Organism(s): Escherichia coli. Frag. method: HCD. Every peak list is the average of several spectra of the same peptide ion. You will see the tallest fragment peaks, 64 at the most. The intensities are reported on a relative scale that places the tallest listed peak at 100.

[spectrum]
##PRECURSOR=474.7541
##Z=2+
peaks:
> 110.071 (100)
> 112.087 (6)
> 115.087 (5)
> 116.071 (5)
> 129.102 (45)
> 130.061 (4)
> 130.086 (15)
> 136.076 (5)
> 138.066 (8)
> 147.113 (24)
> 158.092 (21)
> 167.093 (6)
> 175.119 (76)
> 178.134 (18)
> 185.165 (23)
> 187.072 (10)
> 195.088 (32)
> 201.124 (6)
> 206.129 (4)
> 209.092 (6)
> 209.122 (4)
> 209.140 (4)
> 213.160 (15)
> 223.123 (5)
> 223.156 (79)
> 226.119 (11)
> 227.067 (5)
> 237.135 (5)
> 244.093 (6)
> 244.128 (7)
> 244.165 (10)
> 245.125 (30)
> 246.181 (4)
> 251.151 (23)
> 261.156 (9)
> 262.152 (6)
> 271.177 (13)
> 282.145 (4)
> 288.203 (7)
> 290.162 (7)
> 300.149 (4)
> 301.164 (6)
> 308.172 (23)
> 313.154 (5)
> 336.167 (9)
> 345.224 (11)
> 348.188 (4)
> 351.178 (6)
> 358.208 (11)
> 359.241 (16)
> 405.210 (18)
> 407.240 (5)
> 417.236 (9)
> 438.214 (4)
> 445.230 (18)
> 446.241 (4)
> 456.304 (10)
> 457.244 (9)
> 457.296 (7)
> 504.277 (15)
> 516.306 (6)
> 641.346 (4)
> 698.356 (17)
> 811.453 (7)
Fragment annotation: 147.11 y1; 261.16 y2; 348.19 y3; 405.21 y4; 504.28 y5; 698.36 y7; 251.15 b2; 308.17 b3; 445.23 b4; 301.16 b6++; 129.10 y1-H2O; 130.09 y1-NH3; 244.13 y2-NH3; 290.16 b3-H2O; 223.16 a2; 417.24 a4; 167.09 internal GH-CO; 195.09 internal GH; 209.14 internal HV-CO; 237.14 internal HV; 351.18 internal GHVG; 407.24 internal IGHV; 110.07 imm H; 446.24 b4 M+1
Suggested sequence: HIGHVGSNK 99%
Molecular formula: C40H65N15O12
Monoisotopic mass: 947.4937 Da
Share of listed intensity explained: 53%
From protein: Acyl-coenzyme A dehydrogenase (fadE, Q47146)
Protein positions: 542-550